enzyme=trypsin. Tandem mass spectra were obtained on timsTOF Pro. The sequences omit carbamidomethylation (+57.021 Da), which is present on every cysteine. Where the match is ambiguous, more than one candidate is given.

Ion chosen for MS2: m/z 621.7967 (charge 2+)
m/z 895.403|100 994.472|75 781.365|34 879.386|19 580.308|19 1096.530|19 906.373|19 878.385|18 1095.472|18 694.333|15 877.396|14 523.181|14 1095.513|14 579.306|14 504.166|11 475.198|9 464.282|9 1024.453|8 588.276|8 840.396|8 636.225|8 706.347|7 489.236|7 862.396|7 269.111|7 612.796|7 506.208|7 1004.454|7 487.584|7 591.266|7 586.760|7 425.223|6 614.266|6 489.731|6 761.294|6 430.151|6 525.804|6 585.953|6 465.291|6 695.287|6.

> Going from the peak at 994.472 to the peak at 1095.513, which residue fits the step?
Gap 101.041: threonine (T), residue mass 101.048.

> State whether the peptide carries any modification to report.
None to report.

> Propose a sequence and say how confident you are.
FTVNSDDFGIK, almost certain

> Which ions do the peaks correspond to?
y4 464.282, y5 579.306, prec-H2O^2 612.796, y6 694.333, b7-H2O 761.294, y7 781.365, y8-H2O 877.396, y8-NH3 878.385, y8-NH3 isotope 879.386, y8 895.403, y9 994.472, y10 1095.513

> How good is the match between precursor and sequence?
Calculation gives m/z 621.8037, hence an error of -11.2 ppm.